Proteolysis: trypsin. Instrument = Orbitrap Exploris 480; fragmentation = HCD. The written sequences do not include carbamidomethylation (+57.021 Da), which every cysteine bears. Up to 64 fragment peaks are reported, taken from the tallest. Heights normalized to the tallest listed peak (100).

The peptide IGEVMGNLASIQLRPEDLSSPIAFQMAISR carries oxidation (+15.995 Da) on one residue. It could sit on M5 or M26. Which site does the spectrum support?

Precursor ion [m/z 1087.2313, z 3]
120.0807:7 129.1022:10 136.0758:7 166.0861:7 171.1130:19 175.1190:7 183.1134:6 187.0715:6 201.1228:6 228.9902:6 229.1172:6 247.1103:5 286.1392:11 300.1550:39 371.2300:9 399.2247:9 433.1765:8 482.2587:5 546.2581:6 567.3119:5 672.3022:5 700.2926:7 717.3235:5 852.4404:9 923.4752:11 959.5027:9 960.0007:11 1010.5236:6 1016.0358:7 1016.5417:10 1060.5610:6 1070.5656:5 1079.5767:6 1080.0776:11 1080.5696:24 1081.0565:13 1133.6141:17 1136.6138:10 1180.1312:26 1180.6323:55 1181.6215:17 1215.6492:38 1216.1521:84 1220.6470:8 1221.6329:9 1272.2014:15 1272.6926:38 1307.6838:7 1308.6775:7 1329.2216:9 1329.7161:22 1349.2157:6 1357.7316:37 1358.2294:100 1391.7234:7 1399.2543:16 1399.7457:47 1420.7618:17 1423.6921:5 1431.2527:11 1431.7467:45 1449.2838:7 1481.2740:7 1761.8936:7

IGEVM[+15.9949]GNLASIQLRPEDLSSPIAFQMAISR, modified at M5. There is a fit between y21^2 at 1180.1312, y22^2 at 1215.6492 and y25^2 at 1357.7316 and M5, and none between y21^2 at 1180.1312, y22^2 at 1215.6492 and y25^2 at 1357.7316 and M26.

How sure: 99%
Ion assignments: 120.08 = immonium F; 171.11 = b2; 175.12 = y1; 286.14 = GEV internal; 300.16 = b3; 371.23 = a4; 399.22 = b4; 433.18 = GEVM[+15.9949] internal; 482.26 = b5-CH4SO; 546.26 = b5; 567.31 = y10^2; 700.29 = b7-NH3; 717.32 = b7; 852.44 = y7; 923.48 = y8; 959.50 = y17^2; 960.00 = y17^2 M+1; 1016.04 = y18^2; 1016.54 = y18^2 M+1; 1080.08 = y19^2; 1133.61 = y10; 1136.61 = y20^2; 1180.13 = y21^2; 1180.63 = y21^2 M+1; 1215.65 = y22^2; 1216.15 = y22^2 M+1; 1220.65 = y11; 1272.20 = y23^2; 1272.69 = y23^2 M+1; 1307.68 = y12; 1308.68 = y12 M+1; 1329.22 = y24^2; 1329.72 = y24^2 M+1; 1349.22 = y25-NH3^2; 1357.73 = y25^2; 1358.23 = y25^2 M+1; 1420.76 = y13; 1431.25 = y26^2; 1761.89 = y16